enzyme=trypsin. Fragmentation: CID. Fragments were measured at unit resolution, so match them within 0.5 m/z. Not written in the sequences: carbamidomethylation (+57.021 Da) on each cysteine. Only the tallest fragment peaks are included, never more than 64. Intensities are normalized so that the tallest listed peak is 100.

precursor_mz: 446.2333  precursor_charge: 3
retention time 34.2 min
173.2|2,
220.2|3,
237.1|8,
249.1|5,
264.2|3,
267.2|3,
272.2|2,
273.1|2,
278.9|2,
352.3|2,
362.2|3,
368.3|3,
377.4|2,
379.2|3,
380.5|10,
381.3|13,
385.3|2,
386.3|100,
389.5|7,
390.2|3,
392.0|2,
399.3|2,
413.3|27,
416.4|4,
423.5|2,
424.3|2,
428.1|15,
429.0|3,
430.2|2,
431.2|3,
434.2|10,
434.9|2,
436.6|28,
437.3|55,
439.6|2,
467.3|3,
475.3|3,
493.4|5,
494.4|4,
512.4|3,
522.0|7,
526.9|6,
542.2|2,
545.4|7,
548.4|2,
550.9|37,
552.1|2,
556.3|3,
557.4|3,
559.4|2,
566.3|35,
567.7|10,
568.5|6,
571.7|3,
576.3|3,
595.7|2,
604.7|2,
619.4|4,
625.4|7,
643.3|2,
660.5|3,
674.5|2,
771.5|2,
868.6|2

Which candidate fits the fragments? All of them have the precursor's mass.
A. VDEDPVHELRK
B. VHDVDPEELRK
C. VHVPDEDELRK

The answer is VHDVDPEELRK, option B. b and y ions matched: 7 for A, 13 for B and 9 for C.

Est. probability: 99%
Fragment annotation: {"416.4": "y3 +LRK", "545.4": "y4 +E", "674.5": "y5 +E", "771.5": "y6 +P", "386.3": "y6^2", "493.4": "y8^2 +VD", "550.9": "y9^2 +D", "619.4": "y10^2 +H", "413.3": "y10^3", "237.1": "b2 +VH", "352.3": "b3 +D", "566.3": "b5 +VD", "434.2": "b4-NH3"}